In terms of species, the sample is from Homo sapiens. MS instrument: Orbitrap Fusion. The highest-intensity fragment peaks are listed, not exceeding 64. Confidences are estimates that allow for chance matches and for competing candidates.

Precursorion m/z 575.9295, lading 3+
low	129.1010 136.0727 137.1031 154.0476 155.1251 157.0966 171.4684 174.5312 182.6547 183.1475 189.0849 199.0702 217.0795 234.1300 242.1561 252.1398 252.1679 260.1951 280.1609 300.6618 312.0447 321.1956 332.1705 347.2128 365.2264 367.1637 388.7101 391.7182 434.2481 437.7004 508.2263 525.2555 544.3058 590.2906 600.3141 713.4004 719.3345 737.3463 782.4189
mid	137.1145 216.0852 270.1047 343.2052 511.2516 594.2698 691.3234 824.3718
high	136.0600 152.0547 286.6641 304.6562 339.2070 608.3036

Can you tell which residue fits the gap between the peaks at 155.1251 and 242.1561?
The two peaks differ by 87.0310; this matches serine (S), residue mass 87.0320.

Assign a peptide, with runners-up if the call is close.
DK(+8.01)LC(+57.02)S(+79.97)PLSEPGDPSK(+8.01) (near certain)

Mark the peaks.
y(1)-H2O 137.1145
y(1) 155.1251
int SE-CO 189.0849
int SE-H2O 199.0702
int SE 217.0795
b(2)-H2O 234.1300
y(2) 242.1561
b(2) 252.1398
int PGD 270.1047
y(6)++ 304.6562
y(3)-H2O 321.1956
y(3) 339.2070
b(3)-H2O 347.2128
b(3) 365.2264
b(4)-NH3 508.2263
y(5) 511.2516
b(4) 525.2555
y(6)-H2O 590.2906
b(5)-H3PO4 594.2698
y(6) 608.3036
b(6)-H3PO4 691.3234
y(7)-H2O 719.3345
y(7) 737.3463
y(8) 824.3718